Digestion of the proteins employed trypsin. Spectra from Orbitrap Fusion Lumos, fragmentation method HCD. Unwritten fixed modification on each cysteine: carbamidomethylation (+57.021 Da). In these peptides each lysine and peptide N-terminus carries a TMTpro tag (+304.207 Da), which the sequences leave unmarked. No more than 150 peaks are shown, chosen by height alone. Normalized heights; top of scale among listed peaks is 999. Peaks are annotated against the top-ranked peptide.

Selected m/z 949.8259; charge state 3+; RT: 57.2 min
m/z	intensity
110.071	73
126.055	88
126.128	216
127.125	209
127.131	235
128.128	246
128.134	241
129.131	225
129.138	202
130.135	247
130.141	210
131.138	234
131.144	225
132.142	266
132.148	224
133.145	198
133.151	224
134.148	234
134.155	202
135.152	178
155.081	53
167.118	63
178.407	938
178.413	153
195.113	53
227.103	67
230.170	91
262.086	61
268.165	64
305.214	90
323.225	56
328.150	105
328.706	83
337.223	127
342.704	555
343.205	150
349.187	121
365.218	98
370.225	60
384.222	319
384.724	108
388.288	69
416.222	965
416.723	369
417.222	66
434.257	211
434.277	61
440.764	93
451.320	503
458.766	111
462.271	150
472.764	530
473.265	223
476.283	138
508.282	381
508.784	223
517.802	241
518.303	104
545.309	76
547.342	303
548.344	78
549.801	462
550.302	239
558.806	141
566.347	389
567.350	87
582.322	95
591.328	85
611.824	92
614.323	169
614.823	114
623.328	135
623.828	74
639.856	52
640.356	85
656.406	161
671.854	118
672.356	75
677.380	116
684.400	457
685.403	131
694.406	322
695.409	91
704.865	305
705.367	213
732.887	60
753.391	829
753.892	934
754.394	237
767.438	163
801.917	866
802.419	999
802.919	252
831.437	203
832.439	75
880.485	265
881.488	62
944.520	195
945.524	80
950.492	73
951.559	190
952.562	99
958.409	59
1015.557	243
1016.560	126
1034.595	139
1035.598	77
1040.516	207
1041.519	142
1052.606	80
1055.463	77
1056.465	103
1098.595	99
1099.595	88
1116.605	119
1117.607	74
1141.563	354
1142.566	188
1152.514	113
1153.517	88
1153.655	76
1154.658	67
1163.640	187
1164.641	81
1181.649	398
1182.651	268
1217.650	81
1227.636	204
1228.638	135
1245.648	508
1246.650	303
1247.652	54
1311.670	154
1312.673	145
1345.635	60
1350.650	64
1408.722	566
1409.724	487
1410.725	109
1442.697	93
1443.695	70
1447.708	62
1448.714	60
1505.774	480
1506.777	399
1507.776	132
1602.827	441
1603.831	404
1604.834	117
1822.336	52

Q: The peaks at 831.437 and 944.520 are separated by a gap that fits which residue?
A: For a gap of 113.083, the match is leucine or isoleucine (L/I), with residue mass 113.084.

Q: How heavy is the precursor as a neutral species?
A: Neutral mass = 3 × (m/z − 1.00728) = 2846.456 Da.

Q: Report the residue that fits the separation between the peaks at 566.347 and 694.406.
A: The difference is 128.059, which corresponds to glutamine (Q), residue mass 128.059.

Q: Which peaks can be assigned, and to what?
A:
- 451.320: y1 +K
- 566.347: y2 +D
- 694.406: y3 +Q
- 880.485: y4 +W
- 1040.516: y5 +C
- 1141.563: y6 +T
- 1311.670: y8 +GI
- 1408.722: y9 +P
- 704.865: y9++
- 1505.774: y10 +P
- 753.391: y10++
- 1602.827: y11 +P
- 801.917: y11++
- 434.257: b1 +E
- 547.342: b2 +L
- 684.400: b3 +H
- 342.704: b3++
- 831.437: b4 +M[Oxidation]
- 416.222: b4++
- 944.520: b5 +L
- 472.764: b5++
- 1015.557: b6 +A
- 508.282: b6++
- 1116.605: b7 +T
- 558.806: b7++
- 1245.648: b8 +E
- 623.328: b8++
- 671.854: b9++ +P
- 677.380: y3-NH3
- 767.438: b4-CH4SO
- 951.559: b6-CH4SO
- 1052.606: b7-CH4SO
- 1098.595: b7-H2O
- 549.801: b7-H2O++
- 1181.649: b8-CH4SO
- 1227.636: b8-H2O
- 614.323: b8-H2O++
- 656.406: a3
- 1217.650: a8
- 155.081: internal-PG
- 167.118: internal-PP-CO
- 195.113: internal-PP
- 227.103: internal-EP
- 262.086: internal-TC
- 268.165: internal-PGI
- 328.150: internal-TEP
- 349.187: internal-PPPG
- 365.218: internal-PPGI
- 462.271: internal-PPPGI
- 110.071: imm H
- 305.214: whole tag
- 126.128: reporter ion
- 127.125: reporter ion
- 127.131: reporter ion
- 128.128: reporter ion
- 128.134: reporter ion
- 129.131: reporter ion
- 129.138: reporter ion
- 130.135: reporter ion
- 130.141: reporter ion
- 131.138: reporter ion
- 131.144: reporter ion
- 132.142: reporter ion
- 132.148: reporter ion
- 133.145: reporter ion
- 133.151: reporter ion
- 134.148: reporter ion
- 134.155: reporter ion
- 135.152: reporter ion
- 343.205: b3++ 13C
- 416.723: b4++ 13C
- 417.222: b4++ 13C2
- 473.265: b5++ 13C
- 508.784: b6++ 13C
- 548.344: b2 13C
- 550.302: b7-H2O++ 13C
- 567.350: y2 13C
- 614.823: b8-H2O++ 13C
- 623.828: b8++ 13C
- 672.356: b9++ 13C
- 685.403: b3 13C
- 695.409: y3 13C
- 705.367: y9++ 13C
- 753.892: y10++ 13C
- 754.394: y10++ 13C2
- 802.419: y11++ 13C
- 802.919: y11++ 13C2
- 832.439: b4 13C
- 881.488: y4 13C
- 945.524: b5 13C
- 952.562: b6-CH4SO 13C
- 1016.560: b6 13C
- 1041.519: y5 13C
- 1099.595: b7-H2O 13C
- 1117.607: b7 13C
- 1142.566: y6 13C
- 1182.651: b8-CH4SO 13C
- 1228.638: b8-H2O 13C
- 1246.650: b8 13C
- 1247.652: b8 13C2
- 1312.673: y8 13C
- 1409.724: y9 13C
- 1410.725: y9 13C2
- 1506.777: y10 13C
- 1507.776: y10 13C2
- 1603.831: y11 13C
- 1604.834: y11 13C2

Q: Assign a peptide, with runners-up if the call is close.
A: ELHM[Oxidation]LATEPPPGITCWQDK (high, 99%)

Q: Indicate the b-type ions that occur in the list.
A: b1, b2, b3, b4, b5, b6, b7, b8 and b9.

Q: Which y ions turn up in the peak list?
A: y1, y2, y3, y4, y5, y6, y8, y9, y10 and y11.